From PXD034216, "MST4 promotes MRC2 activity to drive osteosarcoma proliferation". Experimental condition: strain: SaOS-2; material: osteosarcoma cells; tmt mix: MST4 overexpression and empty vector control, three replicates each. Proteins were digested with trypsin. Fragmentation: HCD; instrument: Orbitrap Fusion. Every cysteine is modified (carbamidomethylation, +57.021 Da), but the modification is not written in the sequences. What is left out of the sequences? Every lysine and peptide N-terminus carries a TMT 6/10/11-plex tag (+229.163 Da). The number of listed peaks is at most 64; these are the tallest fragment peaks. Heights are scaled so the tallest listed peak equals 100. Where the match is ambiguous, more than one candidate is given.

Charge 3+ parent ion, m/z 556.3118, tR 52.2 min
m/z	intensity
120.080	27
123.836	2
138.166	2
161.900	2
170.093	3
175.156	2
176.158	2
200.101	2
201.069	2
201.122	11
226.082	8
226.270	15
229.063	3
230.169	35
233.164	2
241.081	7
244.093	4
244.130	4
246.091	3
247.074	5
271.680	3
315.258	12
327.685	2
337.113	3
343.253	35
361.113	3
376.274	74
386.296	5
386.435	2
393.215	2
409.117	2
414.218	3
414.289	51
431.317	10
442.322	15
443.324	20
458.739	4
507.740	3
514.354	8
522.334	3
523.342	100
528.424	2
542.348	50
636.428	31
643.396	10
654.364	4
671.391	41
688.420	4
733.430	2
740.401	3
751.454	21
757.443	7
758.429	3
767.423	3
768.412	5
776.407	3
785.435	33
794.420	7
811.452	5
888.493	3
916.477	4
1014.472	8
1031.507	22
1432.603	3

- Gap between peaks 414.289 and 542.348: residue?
  Gap: 128.059 | Match: glutamine (Q) | Residue mass: 128.059

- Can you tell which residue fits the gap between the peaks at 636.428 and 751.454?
  A residue mass of 115.027, that of aspartate (D), matches the observed gap of 115.026.

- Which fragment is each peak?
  {"y_1": 376.274, "y_2": 523.342, "y_3": 636.428, "y_4": 751.454, "b_1": 343.253, "b_2": 414.289, "b_3": 542.348, "b_4": 671.391, "b_5": 785.435, "b_6": 916.477, "b_7": 1031.507, "b_4-NH3": 654.364, "b_5-H2O": 767.423, "b_5-NH3": 768.412, "b_7-NH3": 1014.472, "a_1": 315.258, "a_2": 386.296, "a_3": 514.354, "a_4": 643.396, "a_5": 757.443, "int. AQ": 200.101, "int. EN-H2O": 226.082, "int. EN": 244.093, "int. NM": 246.091, "int. MD": 247.074, "immonium F": 120.080, "tag ion": 230.169}

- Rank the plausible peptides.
  LAQENMDLFK (99%)

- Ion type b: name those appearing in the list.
  b1, b2, b3, b4, b5, b6 and b7.

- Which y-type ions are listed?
  y1, y2, y3 and y4.

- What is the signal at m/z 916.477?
  m/z 916.477: b_6, the first 6 residues (LAQENM), charge 1+.